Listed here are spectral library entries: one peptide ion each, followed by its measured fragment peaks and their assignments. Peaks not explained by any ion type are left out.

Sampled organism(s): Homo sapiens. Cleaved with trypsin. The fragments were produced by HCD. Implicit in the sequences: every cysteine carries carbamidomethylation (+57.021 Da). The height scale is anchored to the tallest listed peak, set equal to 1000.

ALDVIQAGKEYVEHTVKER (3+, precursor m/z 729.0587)
136.076 <222> [immonium Y]
157.134 <623> [a2]
175.119 <621> [y1]
185.129 <495> [b2]
300.155 <1000> [b3]
371.230 <336> [a4]
385.219 <160> [y6++]
399.226 <362> [b4]
432.258 <161> [y3]
456.245 <169> [internal-DVIQ]
531.326 <194> [y4]
632.375 <250> [y5]
737.886 <418> [y12++]
769.433 <245> [y6]
773.410 <323> [y13++]
828.427 <326> [y14-H2O++]
828.924 <473> [y14-NH3++]
837.435 <327> [y14++]
893.974 <450> [y15++]
898.477 <377> [y7]
943.507 <120> [y16++]
997.543 <238> [y8]
1160.606 <372> [y9]
1289.647 <333> [y10]
1545.804 <230> [y13]
Confidence: 0.99

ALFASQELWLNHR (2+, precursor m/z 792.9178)
120.081 <734> [immonium F]
157.134 <348> [a2]
159.076 <58> [internal-AS]
175.119 <404> [y1]
185.129 <486> [b2]
191.118 <49> [internal-FA-CO]
216.099 <106> [internal-SQ]
219.113 <162> [internal-FA]
230.114 <141> [internal-QE-CO]
258.108 <54> [internal-QE]
261.160 <36> [internal-LF]
287.136 <34> [internal-ASQ]
288.134 <33> [internal-FAS-H2O]
306.146 <44> [internal-FAS]
312.180 <247> [y2]
332.197 <635> [b3]
345.139 <99> [internal-SQE]
375.243 <54> [a4]
403.235 <143> [b4]
409.195 <57> [y3-NH3]
426.221 <601> [y3]
490.264 <51> [b5]
539.305 <679> [y4]
539.773 <119> [y8-NH3++]
548.289 <39> [y8++]
591.805 <262> [y9++]
600.311 <40> [b6-H2O]
618.323 <97> [b6]
627.319 <201> [y10++]
691.849 <43> [y11-H2O++]
692.350 <166> [y11-NH3++]
700.857 <364> [y11++]
708.362 <48> [y5-NH3]
725.385 <1000> [y5]
747.367 <177> [b7]
757.406 <43> [y12++]
783.916 <49> [precursor-H2O++]
784.407 <153> [precursor-NH3++]
838.469 <811> [y6]
967.509 <750> [y7]
1078.546 <122> [y8-NH3]
1095.569 <408> [y8]
1164.599 <50> [y9-H2O]
1165.581 <184> [y9-NH3]
1182.604 <932> [y9]
1236.611 <39> [y10-NH3]
1253.640 <499> [y10]
1400.713 <219> [y11]
Confidence: 0.99